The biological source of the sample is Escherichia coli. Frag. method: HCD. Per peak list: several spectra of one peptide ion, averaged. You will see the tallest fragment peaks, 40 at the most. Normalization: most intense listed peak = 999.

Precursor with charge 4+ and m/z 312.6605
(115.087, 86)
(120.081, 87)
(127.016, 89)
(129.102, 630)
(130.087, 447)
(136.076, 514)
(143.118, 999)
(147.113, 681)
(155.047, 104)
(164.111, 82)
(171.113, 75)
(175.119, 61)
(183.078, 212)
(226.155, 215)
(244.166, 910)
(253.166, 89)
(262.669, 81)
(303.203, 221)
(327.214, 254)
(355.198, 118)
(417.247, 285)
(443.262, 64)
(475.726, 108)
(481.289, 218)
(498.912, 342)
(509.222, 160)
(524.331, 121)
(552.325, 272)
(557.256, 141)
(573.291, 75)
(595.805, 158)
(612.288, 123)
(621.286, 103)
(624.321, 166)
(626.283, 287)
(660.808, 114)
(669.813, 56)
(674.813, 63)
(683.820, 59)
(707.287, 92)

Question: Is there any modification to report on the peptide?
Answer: Yes. What should be reported: carbamidomethylation on C8.

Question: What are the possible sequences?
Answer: GIRPGAYC[+57.0215]EPK - firm, 99%

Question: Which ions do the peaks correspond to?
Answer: 129.10 y1-H2O | 130.09 y1-NH3 | 136.08 Y immonium | 143.12 a2 | 147.11 y1 | 164.11 b3++ | 171.11 b2 | 226.16 y2-H2O | 244.17 y2 | 327.21 b3 | 355.20 y3-H2O | 481.29 b5 | 524.33 a6 | 552.33 b6 | 595.81 y10++ | 624.32 prec++